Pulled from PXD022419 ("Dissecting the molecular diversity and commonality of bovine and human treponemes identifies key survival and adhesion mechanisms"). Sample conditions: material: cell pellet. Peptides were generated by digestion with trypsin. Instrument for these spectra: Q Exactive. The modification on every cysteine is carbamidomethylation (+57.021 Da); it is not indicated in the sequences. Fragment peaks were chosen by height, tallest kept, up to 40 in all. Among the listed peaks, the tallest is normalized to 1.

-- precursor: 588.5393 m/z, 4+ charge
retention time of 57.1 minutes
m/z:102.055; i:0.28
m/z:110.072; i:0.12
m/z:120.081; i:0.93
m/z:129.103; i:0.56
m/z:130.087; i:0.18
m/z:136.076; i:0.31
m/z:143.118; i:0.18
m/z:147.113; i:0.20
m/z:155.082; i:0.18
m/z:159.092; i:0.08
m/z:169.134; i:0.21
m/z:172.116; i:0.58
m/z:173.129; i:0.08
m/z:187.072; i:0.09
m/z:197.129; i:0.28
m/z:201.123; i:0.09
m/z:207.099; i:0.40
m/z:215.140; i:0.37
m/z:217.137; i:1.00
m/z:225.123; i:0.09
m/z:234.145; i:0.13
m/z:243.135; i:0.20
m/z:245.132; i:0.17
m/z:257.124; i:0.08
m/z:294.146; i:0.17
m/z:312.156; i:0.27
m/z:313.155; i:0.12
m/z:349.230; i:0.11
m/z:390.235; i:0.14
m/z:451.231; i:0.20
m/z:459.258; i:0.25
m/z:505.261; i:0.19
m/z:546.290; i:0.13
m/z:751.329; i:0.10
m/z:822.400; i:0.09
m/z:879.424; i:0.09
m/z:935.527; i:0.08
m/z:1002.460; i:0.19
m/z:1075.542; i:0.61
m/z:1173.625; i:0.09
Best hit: KFHVTEMEVADEIFESPQSK (90%)
Modifications: none
Molecular formula: C104H159N25O35S
Error: +5.5 ppm
Matched intensity: 30%
Cleavages seen: 5 of 19
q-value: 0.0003
Protein match: Ornithine carbamoyltransferase (argI, A0A0B7GUI7)
Location: 290-309
Order not shown by the fragments: K1-I13, F14-E15, P17-Q18
Peaks accounted for:
* 102.055 = imm(E)
* 110.072 = imm(H)
* 120.081 = imm(F)
* 129.103 = y(1)-H2O
* 130.087 = y(1)-NH3
* 147.113 = y(1)
* 234.145 = y(2)
* 459.258 = y(4)
* 546.290 = y(5)
* 822.400 = y(7)
Looks chimeric with: MIEISIPVKMDDGSVK (3+), giving b(2) 245.132, y(4) 390.235, y(5) 505.261, y(7) 751.329, y(8) 879.424, y(10) 1075.542